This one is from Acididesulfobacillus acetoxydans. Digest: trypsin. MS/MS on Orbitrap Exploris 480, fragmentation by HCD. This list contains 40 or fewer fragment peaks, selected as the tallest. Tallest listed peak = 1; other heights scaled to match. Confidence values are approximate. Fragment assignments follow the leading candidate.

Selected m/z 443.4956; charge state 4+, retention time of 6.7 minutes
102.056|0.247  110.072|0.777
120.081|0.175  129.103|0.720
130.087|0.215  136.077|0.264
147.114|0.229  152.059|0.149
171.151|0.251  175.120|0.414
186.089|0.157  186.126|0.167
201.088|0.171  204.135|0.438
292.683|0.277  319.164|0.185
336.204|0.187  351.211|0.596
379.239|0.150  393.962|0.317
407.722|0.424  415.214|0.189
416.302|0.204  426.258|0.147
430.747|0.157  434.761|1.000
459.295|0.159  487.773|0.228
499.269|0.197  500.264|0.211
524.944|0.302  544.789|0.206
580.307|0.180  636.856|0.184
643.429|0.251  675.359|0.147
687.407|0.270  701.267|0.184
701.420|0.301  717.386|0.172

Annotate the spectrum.
147.114 -> y1 | 204.135 -> y2 | 319.164 -> y3 | 430.747 -> y8++ | 487.773 -> y9++ | 544.789 -> y10++ | 580.307 -> y11++ | 636.856 -> y12++ | 524.944 -> y14+++ | 393.962 -> y14++++ | 336.204 -> b3 | 499.269 -> b4 | 129.103 -> y1-H2O | 130.087 -> y1-NH3 | 186.126 -> y2-H2O | 171.151 -> a2 | 102.056 -> immonium E | 110.072 -> immonium H | 136.077 -> immonium Y

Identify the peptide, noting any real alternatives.
- VVHYLANNGKEKVDGK, almost certain